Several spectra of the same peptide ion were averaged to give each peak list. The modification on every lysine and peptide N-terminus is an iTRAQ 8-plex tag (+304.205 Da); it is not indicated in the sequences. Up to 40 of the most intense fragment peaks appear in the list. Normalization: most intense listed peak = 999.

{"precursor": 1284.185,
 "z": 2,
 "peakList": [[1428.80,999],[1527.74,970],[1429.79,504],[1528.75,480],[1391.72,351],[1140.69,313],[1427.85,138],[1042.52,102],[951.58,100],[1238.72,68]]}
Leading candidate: NIDATMILHDVPFTEDK
ID confidence: 0.60
Peak assignments: 1391.72 is y9, 1428.80 is b10, 1429.79 is b10 13C, 1527.74 is b11, 1528.75 is b11 13C

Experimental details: The sample material stems from Arabidopsis thaliana. The data were collected using CID fragmentation. Expect fragment mass errors of up to 0.5 m/z.